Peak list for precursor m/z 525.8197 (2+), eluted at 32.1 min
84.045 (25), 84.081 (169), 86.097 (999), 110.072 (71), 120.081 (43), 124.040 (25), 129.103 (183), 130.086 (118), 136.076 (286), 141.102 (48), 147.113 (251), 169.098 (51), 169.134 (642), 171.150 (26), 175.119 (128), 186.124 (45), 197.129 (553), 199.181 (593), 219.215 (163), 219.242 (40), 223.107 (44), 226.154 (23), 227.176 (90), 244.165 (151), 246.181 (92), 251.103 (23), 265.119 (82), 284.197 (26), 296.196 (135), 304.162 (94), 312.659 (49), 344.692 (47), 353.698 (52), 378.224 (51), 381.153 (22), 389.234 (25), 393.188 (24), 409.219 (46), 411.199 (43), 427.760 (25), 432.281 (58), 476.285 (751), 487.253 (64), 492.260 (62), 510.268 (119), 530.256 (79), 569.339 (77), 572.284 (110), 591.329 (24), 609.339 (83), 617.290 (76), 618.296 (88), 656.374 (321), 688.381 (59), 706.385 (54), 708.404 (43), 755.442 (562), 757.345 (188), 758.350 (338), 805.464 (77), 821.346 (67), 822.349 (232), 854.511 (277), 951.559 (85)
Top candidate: VPVVSHSVVK
ID confidence: 99%
Mass error: +1.4 ppm; Backbone bonds with an ion: 9 of 9; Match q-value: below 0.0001; Protein match: HL02234p (Vajk3, Q9V3Z9); Taxon: Drosophila melanogaster; Order taken from the database: none
Assignments:
147.11	y1
246.18	y2
432.28	y4
569.34	y5
656.37	y6
755.44	y7
378.22	y7++
854.51	y8
427.76	y8++
951.56	y9
476.29	y9++
197.13	b2
296.20	b3
706.39	b7
353.70	b7++
805.46	b8
129.10	y1-H2O
130.09	y1-NH3
688.38	b7-H2O
344.69	b7-H2O++
169.13	a2
411.20	internal VSHS
84.08	immonium K-NH3
110.07	immonium H
Further peaks fit a co-eluting peptide: LIGM[+15.9949]SPEER (2+, m/z 524.26): y1 175.12, b2 227.18, b3 284.20, y2 304.16, y4 530.26, y5 617.29, y7 821.35

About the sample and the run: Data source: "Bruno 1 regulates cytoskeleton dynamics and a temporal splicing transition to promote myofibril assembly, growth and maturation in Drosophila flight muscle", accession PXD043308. Organism: Drosophila melanogaster. Sample details: material: flight muscle. Proteolytic enzyme: trypsin. Acquisition: HCD on Q Exactive HF.